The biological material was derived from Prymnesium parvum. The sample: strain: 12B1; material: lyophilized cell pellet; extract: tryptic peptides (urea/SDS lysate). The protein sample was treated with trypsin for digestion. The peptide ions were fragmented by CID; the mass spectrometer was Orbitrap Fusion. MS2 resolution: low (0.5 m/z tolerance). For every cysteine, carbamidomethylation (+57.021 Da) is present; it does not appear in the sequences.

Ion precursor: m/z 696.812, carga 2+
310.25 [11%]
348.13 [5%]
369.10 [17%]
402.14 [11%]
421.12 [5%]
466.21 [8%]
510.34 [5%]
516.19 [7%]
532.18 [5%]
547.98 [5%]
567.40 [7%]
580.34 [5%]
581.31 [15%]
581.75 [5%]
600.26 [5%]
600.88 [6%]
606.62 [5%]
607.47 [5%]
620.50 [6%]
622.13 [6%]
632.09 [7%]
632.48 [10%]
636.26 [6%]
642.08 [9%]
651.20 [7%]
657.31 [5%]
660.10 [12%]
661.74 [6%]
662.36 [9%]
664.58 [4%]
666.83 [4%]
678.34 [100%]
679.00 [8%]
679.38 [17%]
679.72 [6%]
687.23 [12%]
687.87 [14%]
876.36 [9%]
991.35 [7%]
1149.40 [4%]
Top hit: RTSEADTDDSAPK, highly likely, 90%
PTMs: none
Elemental formula: C54H89N17O26
Explained intensity: 19%
Bonds covered: 5 of 12
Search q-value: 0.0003
Observed mass: 1391.609 Da
Peak assignments:
310.25 [11%] ?
348.13 [5%] ?
369.10 [17%] ?
402.14 [11%] y4
421.12 [5%] ?
466.21 [8%] ?
510.34 [5%] ?
516.19 [7%] ?
532.18 [5%] ?
547.98 [5%] ?
567.40 [7%] ?
580.34 [5%] ?
581.31 [15%] ?
581.75 [5%] ?
600.26 [5%] ?
600.88 [6%] ?
606.62 [5%] ?
607.47 [5%] ?
620.50 [6%] ?
622.13 [6%] ?
632.09 [7%] ?
632.48 [10%] y6
636.26 [6%] ?
642.08 [9%] b6-H2O
651.20 [7%] ?
657.31 [5%] ?
660.10 [12%] b6
661.74 [6%] ?
662.36 [9%] ?
664.58 [4%] ?
666.83 [4%] ?
678.34 [100%] ?
679.00 [8%] ?
679.38 [17%] ?
679.72 [6%] ?
687.23 [12%] ?
687.87 [14%] prec-H2O++
876.36 [9%] b8
991.35 [7%] b9
1149.40 [4%] b11